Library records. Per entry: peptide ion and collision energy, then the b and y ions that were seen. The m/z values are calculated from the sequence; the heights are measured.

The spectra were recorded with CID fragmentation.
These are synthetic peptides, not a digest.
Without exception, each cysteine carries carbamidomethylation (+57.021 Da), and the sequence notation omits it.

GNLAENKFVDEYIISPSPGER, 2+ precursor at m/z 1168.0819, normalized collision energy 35
458.236 90 y4
485.235 20 b5
545.268 50 y5
599.278 30 b6
624.317 30 y11^2
642.321 440 y6
681.830 20 y12^2
727.373 50 b7
729.353 999 y7
731.365 10 y13^2
804.899 20 y14^2
842.437 440 y8
868.946 20 y15^2
874.442 170 b8
895.952 20 b16^2
925.968 130 y16^2
939.468 20 b17^2
955.521 290 y9
973.510 170 b9
987.994 20 b18^2
990.489 50 y17^2
1026.008 70 y18^2
1082.550 40 y19^2
1088.537 450 b10
1118.584 240 y10
1139.571 20 y20^2
1217.580 80 b11
1247.627 709 y11
1362.654 529 y12
1380.643 90 b12
1461.722 400 y13
1493.727 170 b13
1606.811 430 b14
1608.790 629 y14
1693.843 180 b15
1736.885 100 y15
1850.928 70 y16
1877.928 40 b17
1979.971 30 y17

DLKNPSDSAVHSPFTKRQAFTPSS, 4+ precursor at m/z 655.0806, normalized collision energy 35
290.135 80 y3
357.213 20 b3
391.182 20 y4
471.256 50 b4
530.939 20 y14^3
563.962 10 y15^3
575.625 20 b16^3
582.786 60 b11^2
616.651 80 y17^3
626.302 100 b12^2
635.333 10 y11^2
674.828 10 b13^2
683.859 20 y12^2
694.024 20 b19^3
716.355 140 y20^3
727.375 70 y13^2
737.346 20 y7
743.047 60 b20^3
748.362 30 b14^2
754.370 120 y21^3
770.368 180 b7
776.729 999 b21^3
795.905 130 y14^2
797.068 80 y22^3
809.080 10 b22^3
838.091 150 b23^3
845.439 50 y15^2
862.934 10 b16^2
880.958 30 y16^2
924.474 20 y17^2
928.437 30 b9
981.987 20 y18^2
1021.543 20 y9
1027.505 20 b10

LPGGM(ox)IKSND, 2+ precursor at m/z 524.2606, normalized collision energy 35
211.144 20 b2
248.088 10 y2
268.166 10 b3
335.120 20 y3
400.720 10 b8^2
419.192 20 y8^2
457.742 50 b9^2
463.215 40 y4
467.719 999 y9^2
472.222 40 b5
576.299 20 y5
585.307 40 b6
713.401 40 b7
780.356 10 y7
837.377 150 y8
934.430 20 y9

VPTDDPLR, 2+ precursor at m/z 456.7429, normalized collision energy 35
175.119 30 y1
197.128 50 b2
288.203 10 y2
298.176 20 b3
358.682 40 y6^2
385.256 200 y3
407.209 999 y7^2
413.203 120 b4
500.283 60 y4
528.230 120 b5
615.310 50 y5
716.357 200 y6
738.367 10 b7
813.410 40 y7

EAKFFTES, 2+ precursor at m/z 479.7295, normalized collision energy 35
201.087 87 b2
235.092 326 y2
329.182 43 b3
336.140 456 y3
362.687 43 b6^2
379.690 87 y6^2
415.208 43 y7^2
427.208 999 b7^2
623.319 65 b5
630.277 152 y5
724.366 130 b6
758.372 130 y6
853.409 326 b7

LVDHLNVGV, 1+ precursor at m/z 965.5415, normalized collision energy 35
465.246 80 b4
578.330 230 b5
638.362 70 y6
692.373 280 b6
753.389 70 y7
791.441 999 b7
848.462 230 b8

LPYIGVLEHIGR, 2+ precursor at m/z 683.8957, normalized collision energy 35
211.144 30 b2
232.140 50 y2
345.224 60 y3
362.709 10 y6^2
374.207 290 b3
412.243 10 y7^2
440.754 60 y8^2
482.283 230 y4
487.292 110 b4
497.296 110 y9^2
544.313 200 b5
568.329 20 b10^2
578.827 340 y10^2
596.840 20 b11^2
611.326 270 y5
627.354 889 y11^2
643.381 180 b6
724.410 420 y6
756.465 50 b7
823.478 180 y7
880.500 999 y8
885.508 70 b8
993.584 290 y9
1022.567 60 b9
1135.651 60 b10
1156.647 190 y10
1192.672 40 b11
1253.700 20 y11

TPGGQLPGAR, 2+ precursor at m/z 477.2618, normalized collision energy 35
175.119 30 y1
199.108 80 b2
256.129 30 b3
303.178 40 y3
313.151 40 b4
378.212 20 y8^2
400.230 589 y4
426.738 999 y9^2
441.209 120 b5
513.314 220 y5
554.293 130 b6
641.373 100 y6
651.346 20 b7
698.394 110 y7
755.416 380 y8
779.405 20 b9
852.469 20 y9

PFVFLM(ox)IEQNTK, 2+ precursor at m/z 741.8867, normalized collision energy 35
245.128 230 b2
248.160 38 y2
344.197 307 b3
362.203 115 y3
440.216 38 y7^2
490.262 192 y4
491.265 269 b4
496.758 38 y8^2
570.292 77 y9^2
604.349 307 b5
619.305 461 y5
693.360 154 y11^2
732.389 999 y6
751.385 154 b6
864.469 230 b7
879.424 615 y7
992.508 423 y8
993.511 461 b8
1121.570 115 b9
1139.577 577 y9
1235.613 115 b10
1238.645 384 y10
1336.661 77 b11
1385.713 38 y11

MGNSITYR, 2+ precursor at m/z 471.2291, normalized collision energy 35
175.119 60 y1
189.069 130 b2
303.112 170 b3
338.182 170 y2
377.198 80 y6^2
390.144 220 b4
439.230 999 y3
503.228 180 b5
552.314 480 y4
604.276 40 b6
639.346 450 y5
753.389 430 y6
767.339 20 b7
810.410 669 y7

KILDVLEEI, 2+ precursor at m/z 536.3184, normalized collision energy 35
242.186 40 b2
261.145 290 y2
341.729 30 b6^2
355.270 310 b3
390.187 250 y3
406.250 50 b7^2
470.297 739 b4
470.771 839 b8^2
503.271 999 y4
569.366 979 b5
602.340 100 y5
682.450 470 b6
717.367 300 y6
811.492 909 b7
830.451 110 y7
940.535 609 b8

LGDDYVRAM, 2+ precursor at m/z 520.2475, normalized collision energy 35
150.058 57 y1
171.113 100 b2
221.095 128 y2
286.140 128 b3
320.168 29 y5^2
377.197 742 y3
401.167 385 b4
410.203 71 b7^2
435.195 200 y7^2
445.722 457 b8^2
463.705 128 y8^2
476.265 999 y4
564.230 271 b5
639.328 514 y5
663.298 214 b6
754.355 257 y6
819.400 243 b7
869.382 357 y7
890.437 300 b8
926.404 285 y8

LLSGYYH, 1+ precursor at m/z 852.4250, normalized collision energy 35
319.140 180 y2
371.229 10 b4
482.203 50 y3
534.292 100 b5
539.225 160 y4
626.257 390 y5
697.356 290 b6
739.341 999 y6

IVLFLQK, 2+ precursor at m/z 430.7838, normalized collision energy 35
213.160 310 b2
326.244 30 b3
388.255 20 y3
473.312 10 b4
535.324 90 y4
648.408 999 y5
714.455 20 b6
747.476 40 y6